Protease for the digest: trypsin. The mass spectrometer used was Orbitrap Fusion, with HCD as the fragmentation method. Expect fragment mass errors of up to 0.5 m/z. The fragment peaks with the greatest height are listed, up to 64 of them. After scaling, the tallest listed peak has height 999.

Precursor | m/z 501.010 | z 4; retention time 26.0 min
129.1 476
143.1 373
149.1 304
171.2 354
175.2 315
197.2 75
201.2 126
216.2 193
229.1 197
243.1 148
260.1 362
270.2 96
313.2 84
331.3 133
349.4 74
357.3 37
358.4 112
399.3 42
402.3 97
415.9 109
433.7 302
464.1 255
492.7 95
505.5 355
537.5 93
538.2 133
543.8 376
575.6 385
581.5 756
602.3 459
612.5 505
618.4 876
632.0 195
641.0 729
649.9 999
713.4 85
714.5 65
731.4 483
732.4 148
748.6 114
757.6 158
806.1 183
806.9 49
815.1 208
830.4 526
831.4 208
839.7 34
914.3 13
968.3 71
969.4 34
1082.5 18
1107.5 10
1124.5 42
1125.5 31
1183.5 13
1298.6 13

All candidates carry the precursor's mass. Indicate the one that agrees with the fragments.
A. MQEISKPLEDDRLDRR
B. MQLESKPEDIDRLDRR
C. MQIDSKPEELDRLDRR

Answer: C

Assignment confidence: 99%
Matched peaks: 175.2 y1+; 331.3 y2+; 830.4 y6+; 415.9 y6++; 1298.6 y10+; 649.9 y10++; 433.7 y10+++; 757.6 y12++; 505.5 y12+++; 815.1 y13++; 543.8 y13+++; 581.5 y14+++; 260.1 b2+; 313.2 y2-H2O+; 748.6 y12-H2O++; 806.1 y13-H2O++; 243.1 b2-NH3+; 358.4 y5++ or y8+++; 831.4 y6+ isotope